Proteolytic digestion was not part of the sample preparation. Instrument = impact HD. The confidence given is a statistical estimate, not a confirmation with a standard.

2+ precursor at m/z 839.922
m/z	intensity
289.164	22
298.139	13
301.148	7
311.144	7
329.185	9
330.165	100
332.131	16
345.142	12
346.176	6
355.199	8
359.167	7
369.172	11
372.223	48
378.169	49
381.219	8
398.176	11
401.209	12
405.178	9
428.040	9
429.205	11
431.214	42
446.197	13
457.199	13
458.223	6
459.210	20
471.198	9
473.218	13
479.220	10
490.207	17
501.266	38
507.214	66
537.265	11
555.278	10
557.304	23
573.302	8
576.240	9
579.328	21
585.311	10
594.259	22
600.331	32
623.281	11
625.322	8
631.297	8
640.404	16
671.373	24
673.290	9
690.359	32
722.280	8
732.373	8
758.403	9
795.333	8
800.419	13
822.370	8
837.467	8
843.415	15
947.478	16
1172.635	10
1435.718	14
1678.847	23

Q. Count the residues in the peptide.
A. 14 amino acid residues.

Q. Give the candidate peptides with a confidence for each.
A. TFEEPKFEAVEKPQ
Estimated confidence: confident, 99%
Also possible: -

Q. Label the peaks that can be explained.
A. y3-NH3 355.20, y3 372.22, b3 378.17, b7-H2O++ 431.21, y4 501.27, b4 507.21, internal PKFEA 573.30, y5 600.33, y6 671.37, y7 800.42, y8 947.48, y10 1172.64, b12 1435.72, precursor 1678.85

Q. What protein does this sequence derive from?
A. ATP synthase peripheral stalk subunit F6, mitochondrial (Cadr_000001018, A0A5N4EK76), residues 178 to 191.

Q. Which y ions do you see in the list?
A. y3, y4, y5, y6, y7, y8 and y10.

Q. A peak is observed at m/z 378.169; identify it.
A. At m/z 378.169: b3, corresponding to the first 3 residues (TFE), charge 1+.